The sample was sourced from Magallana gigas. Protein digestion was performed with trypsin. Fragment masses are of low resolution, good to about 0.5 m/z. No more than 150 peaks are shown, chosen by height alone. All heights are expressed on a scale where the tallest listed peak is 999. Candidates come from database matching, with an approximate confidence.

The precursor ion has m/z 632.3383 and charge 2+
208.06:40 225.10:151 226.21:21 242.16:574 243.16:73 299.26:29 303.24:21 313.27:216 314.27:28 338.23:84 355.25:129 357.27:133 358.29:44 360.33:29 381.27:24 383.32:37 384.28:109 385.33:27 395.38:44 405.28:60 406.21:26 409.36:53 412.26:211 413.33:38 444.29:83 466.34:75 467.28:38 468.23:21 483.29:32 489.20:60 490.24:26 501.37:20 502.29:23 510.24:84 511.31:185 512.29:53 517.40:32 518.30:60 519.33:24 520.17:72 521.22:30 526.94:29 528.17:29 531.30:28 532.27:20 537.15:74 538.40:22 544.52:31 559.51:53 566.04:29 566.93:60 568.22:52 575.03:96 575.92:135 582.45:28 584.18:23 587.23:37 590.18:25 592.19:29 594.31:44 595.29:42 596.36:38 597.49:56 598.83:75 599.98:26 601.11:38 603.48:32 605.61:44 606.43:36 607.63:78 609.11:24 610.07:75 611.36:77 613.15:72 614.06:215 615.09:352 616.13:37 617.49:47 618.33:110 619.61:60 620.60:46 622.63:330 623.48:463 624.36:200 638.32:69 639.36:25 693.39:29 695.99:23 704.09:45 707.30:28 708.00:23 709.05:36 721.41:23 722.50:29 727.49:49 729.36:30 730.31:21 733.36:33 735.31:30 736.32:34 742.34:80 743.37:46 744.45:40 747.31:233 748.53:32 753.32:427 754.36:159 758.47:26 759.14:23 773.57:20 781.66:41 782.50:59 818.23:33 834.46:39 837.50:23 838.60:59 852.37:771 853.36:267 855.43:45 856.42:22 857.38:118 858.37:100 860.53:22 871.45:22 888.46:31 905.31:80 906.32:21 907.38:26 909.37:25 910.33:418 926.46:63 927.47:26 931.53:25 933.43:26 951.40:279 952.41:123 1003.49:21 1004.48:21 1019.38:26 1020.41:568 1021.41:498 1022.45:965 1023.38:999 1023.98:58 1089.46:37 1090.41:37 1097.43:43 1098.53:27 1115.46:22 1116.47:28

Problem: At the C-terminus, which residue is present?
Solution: Arginine (R)

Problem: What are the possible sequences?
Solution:
1. LQAVVDTQAYR, 99%

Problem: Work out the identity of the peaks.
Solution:
1022.45 → y9
852.37 → y7
242.16 → b2
623.48 → precursor-H2O++
753.32 → y6
951.40 → y8
853.36 → y7 isotope
313.27 → b3
412.26 → b4
511.31 → b5
754.36 → y6 isotope
225.10 → b2-NH3
575.92 → y10++
952.41 → y8 isotope
384.28 → a4
338.23 → y2
537.15 → y4
638.32 → y5
926.46 → b9
512.29 → b5 isotope
855.43 → b8
413.33 → b4 isotope
1089.46 → b10
736.32 → y6-NH3
735.31 → y6-H2O
927.47 → b9 isotope
933.43 → y8-H2O
639.36 → y5 isotope
856.42 → b8 isotope

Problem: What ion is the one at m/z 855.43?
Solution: The annotation at m/z 855.43 is b8, which stands for the first 8 residues (LQAVVDTQ), charge 1+.